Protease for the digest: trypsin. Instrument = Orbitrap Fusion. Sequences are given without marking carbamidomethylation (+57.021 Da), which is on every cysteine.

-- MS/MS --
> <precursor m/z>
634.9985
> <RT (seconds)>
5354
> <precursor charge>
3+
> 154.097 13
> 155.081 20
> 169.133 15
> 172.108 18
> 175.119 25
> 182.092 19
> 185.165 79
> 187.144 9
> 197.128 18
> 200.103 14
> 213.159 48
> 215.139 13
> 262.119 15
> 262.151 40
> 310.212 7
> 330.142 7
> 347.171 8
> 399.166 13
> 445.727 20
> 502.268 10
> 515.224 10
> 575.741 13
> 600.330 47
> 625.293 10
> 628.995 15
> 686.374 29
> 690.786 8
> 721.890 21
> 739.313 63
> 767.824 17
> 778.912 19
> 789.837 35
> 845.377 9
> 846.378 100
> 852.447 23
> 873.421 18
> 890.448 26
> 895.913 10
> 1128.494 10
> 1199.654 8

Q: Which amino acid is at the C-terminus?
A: Arginine [R].

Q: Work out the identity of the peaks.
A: 175.119 y1, 890.448 y7, 445.727 y7 2+, 502.268 y8 2+, 1199.654 y10, 600.330 y10 2+, 686.374 y12 2+, 721.890 y13 2+, 778.912 y14 2+, 852.447 y15 2+, 200.103 b2, 347.171 b3, 873.421 y7-NH3, 182.092 b2-H2O, 330.142 b3-NH3, 515.224 b5-NH3, 172.108 a2, 628.995 precursor-H2O 3+, 310.212 PVL internal

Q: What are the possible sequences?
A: QAFNATAPVLPGFERER
Estimated confidence: 99%

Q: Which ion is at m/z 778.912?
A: Identity of m/z 778.912: y14 2+ - the last 14 residues (NATAPVLPGFERER), charge 2+.

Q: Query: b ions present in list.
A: b2 and b3.

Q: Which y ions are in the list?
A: y1, y7, y8, y10, y12, y13, y14 and y15.